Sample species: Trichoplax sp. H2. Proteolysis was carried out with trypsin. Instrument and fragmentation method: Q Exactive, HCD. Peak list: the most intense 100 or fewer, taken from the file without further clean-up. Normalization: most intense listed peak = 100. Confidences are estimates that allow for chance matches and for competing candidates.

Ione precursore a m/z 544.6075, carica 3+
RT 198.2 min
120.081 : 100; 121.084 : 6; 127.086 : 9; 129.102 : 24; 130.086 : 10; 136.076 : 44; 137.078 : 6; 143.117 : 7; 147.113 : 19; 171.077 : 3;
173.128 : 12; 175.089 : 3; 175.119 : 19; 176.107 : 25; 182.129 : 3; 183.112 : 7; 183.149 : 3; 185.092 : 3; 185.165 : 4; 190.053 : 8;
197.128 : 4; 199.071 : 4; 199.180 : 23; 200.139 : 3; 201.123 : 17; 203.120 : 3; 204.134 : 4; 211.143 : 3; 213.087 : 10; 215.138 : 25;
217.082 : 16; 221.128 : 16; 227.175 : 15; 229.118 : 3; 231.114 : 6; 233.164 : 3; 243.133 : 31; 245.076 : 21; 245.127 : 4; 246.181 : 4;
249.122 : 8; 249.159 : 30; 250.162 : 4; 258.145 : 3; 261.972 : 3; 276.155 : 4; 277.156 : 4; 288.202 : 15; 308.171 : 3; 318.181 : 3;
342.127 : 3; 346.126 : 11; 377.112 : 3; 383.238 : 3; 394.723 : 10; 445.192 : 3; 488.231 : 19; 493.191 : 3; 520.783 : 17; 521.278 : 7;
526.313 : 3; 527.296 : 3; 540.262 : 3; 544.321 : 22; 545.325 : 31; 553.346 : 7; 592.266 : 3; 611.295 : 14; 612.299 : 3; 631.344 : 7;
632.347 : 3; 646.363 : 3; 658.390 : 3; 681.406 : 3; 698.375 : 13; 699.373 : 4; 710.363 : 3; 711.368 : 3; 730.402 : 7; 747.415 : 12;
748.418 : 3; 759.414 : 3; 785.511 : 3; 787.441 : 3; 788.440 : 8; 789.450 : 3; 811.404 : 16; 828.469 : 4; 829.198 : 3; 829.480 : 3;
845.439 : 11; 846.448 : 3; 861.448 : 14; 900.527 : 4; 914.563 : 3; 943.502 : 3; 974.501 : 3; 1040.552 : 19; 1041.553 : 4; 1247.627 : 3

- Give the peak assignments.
  147.113: y1+ +K
246.181: y2+ +V
383.238: y3+ +H
553.346: y5+ +GL
681.406: y6+ +Q
828.469: y7+ +F
943.502: y8+ +D
1040.552: y9+ +P
520.783: y9++
249.122: b2+ +FT
493.191: b4+ +DE
592.266: b5+ +V
129.102: y1-H2O+
130.086: y1-NH3+
231.114: b2-H2O+
221.128: a2+
308.171: int GLH
346.126: int TDE
445.192: int TDEV
120.081: imm(F)
121.084: imm(F) iso1
1041.553: y9+ iso1

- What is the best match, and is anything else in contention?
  {"FTDEVPDFQGLHVK": 0.99}